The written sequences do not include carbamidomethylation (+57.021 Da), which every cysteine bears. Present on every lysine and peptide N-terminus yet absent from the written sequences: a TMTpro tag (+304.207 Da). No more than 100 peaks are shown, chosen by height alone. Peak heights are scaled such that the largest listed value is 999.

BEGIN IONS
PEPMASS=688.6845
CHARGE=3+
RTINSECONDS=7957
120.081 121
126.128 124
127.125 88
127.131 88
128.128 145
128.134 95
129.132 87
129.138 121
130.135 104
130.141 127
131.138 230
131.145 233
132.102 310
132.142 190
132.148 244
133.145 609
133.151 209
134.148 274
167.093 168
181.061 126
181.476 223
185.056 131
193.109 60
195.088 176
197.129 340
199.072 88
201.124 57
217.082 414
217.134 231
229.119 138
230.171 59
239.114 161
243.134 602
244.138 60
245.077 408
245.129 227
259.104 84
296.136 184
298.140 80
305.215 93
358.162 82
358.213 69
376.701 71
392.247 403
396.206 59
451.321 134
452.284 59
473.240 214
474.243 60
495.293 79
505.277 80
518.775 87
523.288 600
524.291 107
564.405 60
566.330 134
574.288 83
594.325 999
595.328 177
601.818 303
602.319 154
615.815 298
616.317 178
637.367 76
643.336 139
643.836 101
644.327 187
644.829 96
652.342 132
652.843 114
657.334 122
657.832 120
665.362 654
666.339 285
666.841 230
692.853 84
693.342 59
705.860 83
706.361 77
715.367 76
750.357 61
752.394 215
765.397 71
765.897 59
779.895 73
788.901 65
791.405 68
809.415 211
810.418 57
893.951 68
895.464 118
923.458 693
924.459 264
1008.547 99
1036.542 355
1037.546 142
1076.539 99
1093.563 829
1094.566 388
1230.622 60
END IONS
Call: SMAASGNLGHTPFLDEL
Posterior probability: 0.99
Modifications: only the fixed ones
Calculated mass: 2063.0318 Da
Matched intensity: 80%
Cleavages seen: 11 of 16
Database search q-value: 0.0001
Stretches of unproven order: P12-L17
Assigned peaks:
120.081 → imm. F
126.128 → reporter
127.125 → reporter
127.131 → reporter
128.128 → reporter
128.134 → reporter
129.132 → reporter
129.138 → reporter
130.135 → reporter
130.141 → reporter
131.138 → reporter
131.145 → reporter
132.142 → reporter
132.148 → reporter
133.145 → reporter
133.151 → reporter
134.148 → reporter
167.093 → int(GH-CO)
195.088 → int(GH)
201.124 → int(LD-CO)
217.082 → int(DE-CO)
217.134 → int(PF-CO)
229.119 → int(LD)
239.114 → int(HT)
243.134 → y2-H2O
244.138 → y2-H2O isotope
245.077 → int(DE)
245.129 → int(PF)
259.104 → int(SGN)
296.136 → int(GHT)
305.215 → whole tag
358.162 → y3-H2O
358.213 → int(PFL)
392.247 → b1
473.240 → int(PFLD)
474.243 → int(PFLD) isotope
495.293 → a2
505.277 → b2-H2O
523.288 → b2
524.291 → b2 isotope
566.330 → a3
594.325 → b3
595.328 → b3 isotope
615.815 → b10²⁺
616.317 → b10²⁺ isotope
637.367 → a4
657.334 → b11-H2O²⁺
657.832 → b11-H2O²⁺ isotope
665.362 → b4
666.339 → b11²⁺
666.841 → b11²⁺ isotope
705.860 → b12-H2O²⁺
706.361 → b12-H2O²⁺ isotope
715.367 → y6-H2O
752.394 → b5
791.405 → b6-H2O
809.415 → b6
810.418 → b6 isotope
895.464 → a7
923.458 → b7
924.459 → b7 isotope
1008.547 → a8
1036.542 → b8
1037.546 → b8 isotope
1076.539 → b9-NH3
1093.563 → b9
1094.566 → b9 isotope
1230.622 → b10

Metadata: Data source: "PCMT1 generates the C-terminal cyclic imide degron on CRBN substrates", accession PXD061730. Species listed for the study: Homo sapiens and Mus musculus. Sample details: run type: fraction series; material: hippocampus; tmt channels: wild type and Crbn knockout mice (4 each); fraction: 7. The digest was prepared with trypsin. Run on Orbitrap Eclipse, fragmented with HCD.